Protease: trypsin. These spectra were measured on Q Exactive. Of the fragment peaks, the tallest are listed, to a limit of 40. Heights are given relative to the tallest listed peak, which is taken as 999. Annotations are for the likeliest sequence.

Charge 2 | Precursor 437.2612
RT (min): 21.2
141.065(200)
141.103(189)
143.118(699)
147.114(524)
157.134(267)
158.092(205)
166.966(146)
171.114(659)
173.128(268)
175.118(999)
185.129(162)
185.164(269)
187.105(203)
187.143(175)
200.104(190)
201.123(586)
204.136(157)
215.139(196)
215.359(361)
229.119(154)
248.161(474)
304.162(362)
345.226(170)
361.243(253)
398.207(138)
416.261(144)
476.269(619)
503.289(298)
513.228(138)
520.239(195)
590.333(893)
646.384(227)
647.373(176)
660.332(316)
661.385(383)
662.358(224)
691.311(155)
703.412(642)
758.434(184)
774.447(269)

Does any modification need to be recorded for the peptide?
The answer is no.

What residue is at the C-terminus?
The residue is arginine (R).

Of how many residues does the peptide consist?
9 residues long.

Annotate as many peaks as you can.
y_1 +R = 175.118 | y_3 +AV = 345.226 | y_4 +A = 416.261 | y_5 +S = 503.289 | y_6 +S = 590.333 | y_7 +L = 703.412 | y_8 +A = 774.447 | b_2 +VA = 171.114 | y_1-NH3 = 158.092 | a_2 = 143.118

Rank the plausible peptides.
* VALSSAAVR - 0.99

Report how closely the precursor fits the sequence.
Expected m/z 437.2613; deviation -0.1 ppm.

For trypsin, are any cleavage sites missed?
The peptide contains none.